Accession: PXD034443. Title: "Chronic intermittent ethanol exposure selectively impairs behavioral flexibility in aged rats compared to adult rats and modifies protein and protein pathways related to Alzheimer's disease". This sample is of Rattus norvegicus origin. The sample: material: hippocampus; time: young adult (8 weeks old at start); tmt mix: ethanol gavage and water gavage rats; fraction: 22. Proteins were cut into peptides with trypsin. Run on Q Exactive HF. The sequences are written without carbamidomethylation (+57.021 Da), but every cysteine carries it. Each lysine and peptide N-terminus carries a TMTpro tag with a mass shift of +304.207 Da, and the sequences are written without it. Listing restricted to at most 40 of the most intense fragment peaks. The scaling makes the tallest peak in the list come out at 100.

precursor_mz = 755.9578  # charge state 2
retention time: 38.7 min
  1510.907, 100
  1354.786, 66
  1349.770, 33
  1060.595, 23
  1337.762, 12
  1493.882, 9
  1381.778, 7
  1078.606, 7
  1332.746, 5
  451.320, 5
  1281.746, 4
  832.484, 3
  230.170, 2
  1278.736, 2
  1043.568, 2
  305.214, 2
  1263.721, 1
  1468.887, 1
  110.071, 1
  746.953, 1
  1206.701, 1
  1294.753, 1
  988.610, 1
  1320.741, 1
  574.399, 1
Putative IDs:
1. IREEIDK - 0.70
2. LREEVEK - 0.15
The evidence is split between these peptides.
Neutral mass: 1509.901 Da
Identified fragments (first sequence): 305.214 is tag ion; 451.320 is y1; 574.399 is b2; 746.953 is precursor-H2O++; 832.484 is b4; 1043.568 is b6-NH3; 1060.595 is b6; 1510.907 is precursor